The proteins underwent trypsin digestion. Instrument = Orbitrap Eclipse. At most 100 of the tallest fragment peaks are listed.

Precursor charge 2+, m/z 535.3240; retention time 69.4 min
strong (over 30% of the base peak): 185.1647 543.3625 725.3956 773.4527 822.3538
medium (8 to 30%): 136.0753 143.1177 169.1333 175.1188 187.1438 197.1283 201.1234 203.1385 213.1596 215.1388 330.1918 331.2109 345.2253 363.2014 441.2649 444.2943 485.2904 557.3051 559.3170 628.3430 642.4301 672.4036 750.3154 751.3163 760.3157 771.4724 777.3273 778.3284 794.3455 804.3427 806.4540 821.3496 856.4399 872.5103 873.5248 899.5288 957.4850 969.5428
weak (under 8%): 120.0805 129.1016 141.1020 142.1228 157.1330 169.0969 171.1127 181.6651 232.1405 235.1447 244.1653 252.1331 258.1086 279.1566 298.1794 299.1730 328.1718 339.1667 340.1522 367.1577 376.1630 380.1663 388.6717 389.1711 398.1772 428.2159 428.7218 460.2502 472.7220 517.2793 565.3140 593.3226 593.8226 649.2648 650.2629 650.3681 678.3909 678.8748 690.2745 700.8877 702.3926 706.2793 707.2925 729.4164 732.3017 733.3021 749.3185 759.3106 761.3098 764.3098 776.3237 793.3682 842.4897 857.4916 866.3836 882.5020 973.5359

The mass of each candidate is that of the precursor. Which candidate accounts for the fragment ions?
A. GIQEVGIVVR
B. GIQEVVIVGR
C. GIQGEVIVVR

Pick B, GIQEVVIVGR.

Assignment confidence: 99%
Interpreted peaks:
- 175.1188: y1 +R
- 232.1405: y2 +G
- 331.2109: y3 +V
- 444.2943: y4 +I
- 543.3625: y5 +V
- 642.4301: y6 +V
- 771.4724: y7 +E
- 899.5288: y8 +Q
- 171.1127: b2 +GI
- 299.1730: b3 +Q
- 428.2159: b4 +E
- 882.5020: y8-NH3
- 441.2649: y8-H2O(2+)
- 143.1177: a2
Apparently also in the isolation window: ITMPAPDGIR, 2+, precursor 535.79. Ions: b2 215.1388, y3 345.2253, y4 460.2502, y5 557.3051, y6 628.3430, y7 725.3956, y8 856.4399, y9 957.4850